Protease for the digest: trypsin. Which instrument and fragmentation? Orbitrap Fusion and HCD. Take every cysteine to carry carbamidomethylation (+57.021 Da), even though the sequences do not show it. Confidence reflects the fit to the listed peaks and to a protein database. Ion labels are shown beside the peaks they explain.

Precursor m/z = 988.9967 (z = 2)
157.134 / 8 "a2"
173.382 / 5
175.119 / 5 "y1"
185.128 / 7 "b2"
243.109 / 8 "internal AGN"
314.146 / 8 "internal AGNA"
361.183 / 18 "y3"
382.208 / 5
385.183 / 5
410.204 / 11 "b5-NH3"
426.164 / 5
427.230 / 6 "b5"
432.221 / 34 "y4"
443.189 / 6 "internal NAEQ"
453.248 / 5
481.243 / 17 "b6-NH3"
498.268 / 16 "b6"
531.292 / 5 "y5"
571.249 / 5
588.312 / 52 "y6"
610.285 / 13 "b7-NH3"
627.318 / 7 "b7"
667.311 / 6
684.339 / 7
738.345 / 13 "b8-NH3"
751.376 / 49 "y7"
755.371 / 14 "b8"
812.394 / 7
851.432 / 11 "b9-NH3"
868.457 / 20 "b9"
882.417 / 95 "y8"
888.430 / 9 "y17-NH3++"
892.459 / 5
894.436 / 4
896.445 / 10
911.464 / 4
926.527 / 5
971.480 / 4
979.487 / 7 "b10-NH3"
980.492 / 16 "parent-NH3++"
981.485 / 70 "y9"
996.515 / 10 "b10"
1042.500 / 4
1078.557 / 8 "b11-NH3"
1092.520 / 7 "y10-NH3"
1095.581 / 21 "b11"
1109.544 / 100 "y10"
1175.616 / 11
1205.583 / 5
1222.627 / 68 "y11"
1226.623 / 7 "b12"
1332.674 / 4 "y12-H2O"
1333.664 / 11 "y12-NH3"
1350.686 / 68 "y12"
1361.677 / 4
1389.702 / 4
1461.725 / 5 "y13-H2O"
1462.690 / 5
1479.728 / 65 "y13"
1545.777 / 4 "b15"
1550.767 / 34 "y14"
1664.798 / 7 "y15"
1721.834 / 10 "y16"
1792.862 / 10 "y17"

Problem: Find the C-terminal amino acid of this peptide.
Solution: R = arginine.

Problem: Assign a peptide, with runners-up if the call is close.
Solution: AIAGNAEQLQVMYGVAGER
Estimated probability: 99%

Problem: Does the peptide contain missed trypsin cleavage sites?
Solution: Missed cleavages: none.

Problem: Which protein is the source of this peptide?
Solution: Trehalase (FEAC_05640, A0A0D8FX71), residues 293 to 311.